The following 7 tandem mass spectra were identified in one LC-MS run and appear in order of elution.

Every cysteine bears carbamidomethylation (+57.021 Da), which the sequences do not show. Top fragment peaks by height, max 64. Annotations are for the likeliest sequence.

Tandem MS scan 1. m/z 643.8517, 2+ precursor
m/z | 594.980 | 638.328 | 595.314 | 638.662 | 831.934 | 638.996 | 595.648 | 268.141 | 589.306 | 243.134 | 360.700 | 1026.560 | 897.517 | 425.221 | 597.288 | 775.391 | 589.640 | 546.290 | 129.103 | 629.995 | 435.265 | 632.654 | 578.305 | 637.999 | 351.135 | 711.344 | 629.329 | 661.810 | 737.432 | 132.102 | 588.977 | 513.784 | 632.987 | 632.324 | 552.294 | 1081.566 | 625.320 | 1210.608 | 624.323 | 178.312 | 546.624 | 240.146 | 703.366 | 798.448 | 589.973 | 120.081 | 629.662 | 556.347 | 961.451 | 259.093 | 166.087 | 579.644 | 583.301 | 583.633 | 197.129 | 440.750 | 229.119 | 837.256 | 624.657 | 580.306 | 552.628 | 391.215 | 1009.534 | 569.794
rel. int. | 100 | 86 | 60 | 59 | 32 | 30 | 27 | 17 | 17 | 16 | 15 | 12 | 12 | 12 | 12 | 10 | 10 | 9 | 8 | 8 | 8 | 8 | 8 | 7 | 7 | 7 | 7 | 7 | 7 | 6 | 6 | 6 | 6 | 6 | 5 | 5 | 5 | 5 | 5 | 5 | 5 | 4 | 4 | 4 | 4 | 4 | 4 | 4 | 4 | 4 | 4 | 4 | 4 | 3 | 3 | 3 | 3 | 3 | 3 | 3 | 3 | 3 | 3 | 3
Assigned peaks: 132.102 is y1+, 556.347 is b5+, 798.448 is b7+, 897.517 is b8+, 1026.560 is b9+, 513.784 is b9++, 578.305 is b10++, 243.134 is y2-H2O+, 391.215 is b7-NH3++, 440.750 is b8-NH3++, 1009.534 is b9-NH3+, 569.794 is b10-NH3++
Sequence: KAKIDQNVEEL, 90%
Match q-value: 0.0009; Organism: Homo sapiens; Order not shown by the fragments: K1-D5, Q6-N7

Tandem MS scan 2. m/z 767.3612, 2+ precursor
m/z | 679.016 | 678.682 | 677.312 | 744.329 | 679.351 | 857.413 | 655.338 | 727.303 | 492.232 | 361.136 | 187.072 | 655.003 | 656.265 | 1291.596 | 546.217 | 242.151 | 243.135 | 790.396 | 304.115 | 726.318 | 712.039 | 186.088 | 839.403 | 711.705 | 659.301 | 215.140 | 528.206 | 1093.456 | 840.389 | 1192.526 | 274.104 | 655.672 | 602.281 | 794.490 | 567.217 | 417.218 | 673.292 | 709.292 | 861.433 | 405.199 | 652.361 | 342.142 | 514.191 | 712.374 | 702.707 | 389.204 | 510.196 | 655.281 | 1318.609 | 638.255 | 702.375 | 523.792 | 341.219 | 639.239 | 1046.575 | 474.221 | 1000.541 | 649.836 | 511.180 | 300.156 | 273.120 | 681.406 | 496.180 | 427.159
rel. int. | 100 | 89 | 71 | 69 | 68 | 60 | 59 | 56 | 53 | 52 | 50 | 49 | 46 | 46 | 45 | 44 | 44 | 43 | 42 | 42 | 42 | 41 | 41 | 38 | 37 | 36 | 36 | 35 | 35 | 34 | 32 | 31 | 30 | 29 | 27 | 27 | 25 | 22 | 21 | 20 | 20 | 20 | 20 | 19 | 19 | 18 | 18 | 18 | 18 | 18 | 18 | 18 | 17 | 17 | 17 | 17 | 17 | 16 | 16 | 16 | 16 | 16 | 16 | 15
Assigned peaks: 405.199 is y4+, 492.232 is y5+, 677.312 is y7+, 790.396 is y8+, 861.433 is y9+, 186.088 is b2+, 673.292 is b8+, 744.329 is b9+, 857.413 is b10+, 243.135 is y2-H2O+, 300.156 is y3-H2O+, 474.221 is y5-H2O+, 602.281 is y6-H2O+, 659.301 is y7-H2O+, 427.159 is b5-NH3+, 514.191 is b6-NH3+, 655.281 is b8-H2O+, 656.265 is b8-NH3+, 726.318 is b9-H2O+, 727.303 is b9-NH3+, 839.403 is b10-H2O+, 840.389 is b10-NH3+, 242.151 is int. AIG, 273.120 is int. NSA, 274.104 is int. SGE, 361.136 is int. SSGE
Sequence: QGGSNSAAAIGQSSGEL, 90%
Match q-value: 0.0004; Organism: Homo sapiens; Order not shown by the fragments: Q1-G2, G3-A8, G11-Q12, S14-L17

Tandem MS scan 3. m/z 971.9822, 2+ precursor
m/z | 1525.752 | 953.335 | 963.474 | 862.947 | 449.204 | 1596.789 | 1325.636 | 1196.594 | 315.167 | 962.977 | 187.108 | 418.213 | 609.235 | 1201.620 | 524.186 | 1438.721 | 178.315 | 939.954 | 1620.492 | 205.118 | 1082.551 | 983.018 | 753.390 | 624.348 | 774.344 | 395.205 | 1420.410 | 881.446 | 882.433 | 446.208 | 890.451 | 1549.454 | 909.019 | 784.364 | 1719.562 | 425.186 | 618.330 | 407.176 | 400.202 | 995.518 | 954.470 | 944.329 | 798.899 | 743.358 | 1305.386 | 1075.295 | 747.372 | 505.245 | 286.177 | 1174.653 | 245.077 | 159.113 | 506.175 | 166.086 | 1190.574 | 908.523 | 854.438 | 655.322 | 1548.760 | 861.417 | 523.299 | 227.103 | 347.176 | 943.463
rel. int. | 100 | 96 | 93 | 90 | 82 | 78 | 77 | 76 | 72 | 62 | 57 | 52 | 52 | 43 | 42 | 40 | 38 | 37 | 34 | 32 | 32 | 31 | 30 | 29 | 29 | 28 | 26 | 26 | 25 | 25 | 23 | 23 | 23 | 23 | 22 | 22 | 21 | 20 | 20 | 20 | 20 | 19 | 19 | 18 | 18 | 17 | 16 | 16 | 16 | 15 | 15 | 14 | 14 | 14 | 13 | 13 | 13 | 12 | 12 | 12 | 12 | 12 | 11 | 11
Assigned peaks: 395.205 is y3+, 523.299 is y4+, 624.348 is y5+, 753.390 is y6+, 882.433 is y7+, 995.518 is y8+, 1082.551 is y9+, 1196.594 is y10+, 1325.636 is y11+, 1438.721 is y12+, 1525.752 is y13+, 1596.789 is y14+, 798.899 is y14++, 862.947 is y15++, 347.176 is b3+, 418.213 is b4+, 505.245 is b5+, 618.330 is b6+, 747.372 is b7+, 861.417 is b8+, 1190.574 is b11+, 1548.760 is b14+, 881.446 is b16++, 854.438 is y15-NH3++, 400.202 is b4-H2O+, 962.977 is parent-H2O++, 963.474 is parent-NH3++, 315.167 is int. NSL
Sequence: SMKASLENSLEETKGRY, 99%
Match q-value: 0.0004; Order not shown by the fragments: S1-M2, G15-R16

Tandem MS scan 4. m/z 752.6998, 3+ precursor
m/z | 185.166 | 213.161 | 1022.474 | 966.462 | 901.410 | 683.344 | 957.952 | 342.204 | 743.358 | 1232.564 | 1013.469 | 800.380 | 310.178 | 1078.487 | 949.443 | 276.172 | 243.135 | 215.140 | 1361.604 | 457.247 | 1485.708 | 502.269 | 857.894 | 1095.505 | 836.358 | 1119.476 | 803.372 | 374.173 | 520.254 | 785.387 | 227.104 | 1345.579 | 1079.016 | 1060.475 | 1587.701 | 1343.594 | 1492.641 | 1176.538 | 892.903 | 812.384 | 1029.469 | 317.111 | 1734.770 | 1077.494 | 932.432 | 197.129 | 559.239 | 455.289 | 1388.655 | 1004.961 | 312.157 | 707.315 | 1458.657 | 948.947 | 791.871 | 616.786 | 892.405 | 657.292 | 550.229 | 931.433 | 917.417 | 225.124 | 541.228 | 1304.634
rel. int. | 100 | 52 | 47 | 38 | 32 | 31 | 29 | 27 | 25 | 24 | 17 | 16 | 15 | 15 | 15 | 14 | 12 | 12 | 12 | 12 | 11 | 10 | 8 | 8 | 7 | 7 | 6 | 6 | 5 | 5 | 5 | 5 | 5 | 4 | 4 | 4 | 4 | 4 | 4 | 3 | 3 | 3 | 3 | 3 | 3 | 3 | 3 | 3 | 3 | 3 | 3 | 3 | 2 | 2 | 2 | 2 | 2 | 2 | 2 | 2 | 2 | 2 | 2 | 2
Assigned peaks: 310.178 is y2+, 457.247 is y3+, 683.344 is y5+, 812.384 is y6+, 966.462 is y8+, 1095.505 is y9+, 1232.564 is y10+, 616.786 is y10++, 1388.655 is y12+, 1485.708 is y13+, 743.358 is y13++, 800.380 is y14++, 857.894 is y15++, 901.410 is y16++, 957.952 is y17++, 1022.474 is y18++, 1079.016 is y19++, 213.161 is b2+, 342.204 is b3+, 455.289 is b4+, 949.443 is y8-NH3+, 1077.494 is y9-H2O+, 1078.487 is y9-NH3+, 791.871 is y14-NH3++, 892.405 is y16-H2O++, 892.903 is y16-NH3++, 948.947 is y17-H2O++, 1013.469 is y18-H2O++, 185.166 is a2+, 215.140 is int. IE-CO, 225.124 is int. IE-H2O, 227.104 is int. EP, 243.135 is int. IE, 276.172 is int. FK, 317.111 is int. SDN, 374.173 is int. PEF, 502.269 is int. PEFK, 520.254 is int. PGVHE, 657.292 is int. PGEPEF
Sequence: VIELSDNPGVHEPGEPEFKY, 99%
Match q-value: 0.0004; Organism: Homo sapiens; Order not shown by the fragments: G9-V10, P13-G14, P16-E17, K19-Y20

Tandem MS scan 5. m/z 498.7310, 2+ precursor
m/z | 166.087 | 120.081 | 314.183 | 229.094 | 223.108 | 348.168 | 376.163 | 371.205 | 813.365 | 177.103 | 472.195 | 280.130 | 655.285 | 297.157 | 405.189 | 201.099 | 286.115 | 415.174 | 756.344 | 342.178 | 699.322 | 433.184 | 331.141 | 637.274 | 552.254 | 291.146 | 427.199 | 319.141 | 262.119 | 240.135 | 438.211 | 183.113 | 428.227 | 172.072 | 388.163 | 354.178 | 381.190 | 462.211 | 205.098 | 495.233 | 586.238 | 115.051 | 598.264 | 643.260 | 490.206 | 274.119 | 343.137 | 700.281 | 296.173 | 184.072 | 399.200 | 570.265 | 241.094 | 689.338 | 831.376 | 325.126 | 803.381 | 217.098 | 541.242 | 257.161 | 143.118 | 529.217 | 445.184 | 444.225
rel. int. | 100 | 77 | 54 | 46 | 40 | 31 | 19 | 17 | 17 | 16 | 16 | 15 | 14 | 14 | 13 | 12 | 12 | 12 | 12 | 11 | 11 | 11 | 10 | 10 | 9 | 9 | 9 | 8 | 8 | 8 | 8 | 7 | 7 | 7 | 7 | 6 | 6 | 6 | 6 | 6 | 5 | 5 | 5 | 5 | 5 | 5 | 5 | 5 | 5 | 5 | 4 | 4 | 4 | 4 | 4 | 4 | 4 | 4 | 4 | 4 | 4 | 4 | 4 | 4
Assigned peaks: 166.087 is y1+, 223.108 is y2+, 280.130 is y3+, 427.199 is y4+, 541.242 is y6+, 598.264 is y7+, 655.285 is y8+, 115.051 is b2+, 172.072 is b3+, 229.094 is b4+, 342.178 is b5+, 399.200 is b6+, 570.265 is b9+, 831.376 is b12+, 205.098 is y2-H2O+, 262.119 is y3-H2O+, 381.190 is b6-H2O+, 438.211 is b7-H2O+, 495.233 is b8-H2O+, 552.254 is b9-H2O+, 699.322 is b10-H2O+, 756.344 is b11-H2O+, 813.365 is b12-H2O+, 201.099 is a4+, 314.183 is a5+, 371.205 is a6+, 803.381 is a12+, 319.141 is int. GGGF, 120.081 is F immonium
Sequence: GGGGIGGGGFGGF, 99%
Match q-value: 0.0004; Organism: Homo sapiens; Order not shown by the fragments: none

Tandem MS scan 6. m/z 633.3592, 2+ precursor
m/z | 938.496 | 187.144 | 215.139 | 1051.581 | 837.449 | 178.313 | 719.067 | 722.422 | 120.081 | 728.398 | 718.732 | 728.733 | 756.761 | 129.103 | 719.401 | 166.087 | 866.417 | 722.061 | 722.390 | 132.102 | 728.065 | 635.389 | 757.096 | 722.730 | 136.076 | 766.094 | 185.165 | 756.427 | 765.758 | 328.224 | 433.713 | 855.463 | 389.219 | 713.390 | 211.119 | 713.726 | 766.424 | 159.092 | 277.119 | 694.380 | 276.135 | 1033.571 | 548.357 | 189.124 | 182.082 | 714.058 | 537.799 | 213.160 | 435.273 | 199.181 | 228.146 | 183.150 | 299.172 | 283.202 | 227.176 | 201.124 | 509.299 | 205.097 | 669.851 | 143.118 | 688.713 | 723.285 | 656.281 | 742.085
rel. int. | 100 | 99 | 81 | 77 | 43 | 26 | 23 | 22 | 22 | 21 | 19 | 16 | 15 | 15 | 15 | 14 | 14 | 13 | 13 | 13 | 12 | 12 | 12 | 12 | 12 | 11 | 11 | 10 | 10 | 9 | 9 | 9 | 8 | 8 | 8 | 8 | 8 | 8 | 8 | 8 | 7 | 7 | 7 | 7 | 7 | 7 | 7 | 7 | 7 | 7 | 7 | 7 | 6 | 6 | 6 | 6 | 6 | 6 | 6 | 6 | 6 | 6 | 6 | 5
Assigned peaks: 166.087 is y1+, 435.273 is y3+, 548.357 is y4+, 635.389 is y5+, 722.422 is y6+, 837.449 is y7+, 938.496 is y8+, 1051.581 is y9+, 215.139 is b2+, 328.224 is b3+, 1033.571 is y9-H2O+, 187.144 is a2+, 199.181 is int. LL-CO, 201.124 is int. SI, 227.176 is int. LL, 120.081 is F immonium
Sequence: TLLTDSSIRLF, 99%
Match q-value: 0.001; Organism: Homo sapiens; Order not shown by the fragments: T1-L2, R9-L10

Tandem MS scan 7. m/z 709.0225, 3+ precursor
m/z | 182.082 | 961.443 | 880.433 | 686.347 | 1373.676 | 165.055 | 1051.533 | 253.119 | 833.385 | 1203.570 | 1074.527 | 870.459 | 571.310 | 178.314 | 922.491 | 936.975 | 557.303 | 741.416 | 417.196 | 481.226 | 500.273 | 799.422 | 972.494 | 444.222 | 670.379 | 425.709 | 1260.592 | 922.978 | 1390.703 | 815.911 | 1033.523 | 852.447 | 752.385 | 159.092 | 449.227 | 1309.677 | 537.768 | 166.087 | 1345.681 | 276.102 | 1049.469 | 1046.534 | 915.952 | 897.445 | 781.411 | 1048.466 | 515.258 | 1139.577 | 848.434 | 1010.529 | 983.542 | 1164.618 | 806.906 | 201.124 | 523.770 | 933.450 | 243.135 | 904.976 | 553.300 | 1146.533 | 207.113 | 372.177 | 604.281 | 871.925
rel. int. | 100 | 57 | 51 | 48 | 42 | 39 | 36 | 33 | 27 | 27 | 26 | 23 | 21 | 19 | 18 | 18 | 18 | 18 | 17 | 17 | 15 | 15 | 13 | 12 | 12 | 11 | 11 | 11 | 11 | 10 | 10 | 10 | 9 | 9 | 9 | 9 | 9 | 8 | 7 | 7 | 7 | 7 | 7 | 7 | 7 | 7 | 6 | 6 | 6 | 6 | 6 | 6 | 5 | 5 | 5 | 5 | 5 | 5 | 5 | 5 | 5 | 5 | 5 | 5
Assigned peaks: 182.082 is y1+, 253.119 is y2+, 752.385 is y6+, 922.491 is y8+, 1051.533 is y9+, 1164.618 is y10+, 444.222 is b4+, 557.303 is b5+, 686.347 is b6+, 833.385 is b7+, 417.196 is b7++, 961.443 is b8+, 481.226 is b8++, 1074.527 is b9+, 537.768 is b9++, 1203.570 is b10+, 1260.592 is b11+, 1373.676 is b12+, 815.911 is b14++, 880.433 is b15++, 936.975 is b16++, 972.494 is b17++, 1033.523 is y9-H2O+, 897.445 is b8-CH4SO+, 1010.529 is b9-CH4SO+, 1139.577 is b10-CH4SO+, 1309.677 is b12-CH4SO+, 806.906 is b14-H2O++, 871.925 is b15-NH3++, 933.450 is a8+, 1046.534 is a9+, 1345.681 is a12+, 243.135 is int. LE, 276.102 is int. M(+15.99)Q, 372.177 is int. EEL, 500.273 is int. LKEE
Sequence: ARTDLEM(+15.99)QIEGLKEELAY, 99%
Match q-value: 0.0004; Order not shown by the fragments: A1-D4, K13-E14

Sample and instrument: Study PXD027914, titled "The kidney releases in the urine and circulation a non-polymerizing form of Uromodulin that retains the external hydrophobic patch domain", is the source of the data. Sampled organism(s): Homo sapiens. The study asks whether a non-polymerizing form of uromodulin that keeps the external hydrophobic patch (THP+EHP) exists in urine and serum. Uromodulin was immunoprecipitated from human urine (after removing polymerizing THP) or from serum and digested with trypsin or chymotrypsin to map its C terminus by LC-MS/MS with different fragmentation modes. Conditions of this sample: method: Orbitrap Fusion Lumos, chymotrypsin digest, EThcD. Cleaved with chymotrypsin. Ions fragmented via HCD.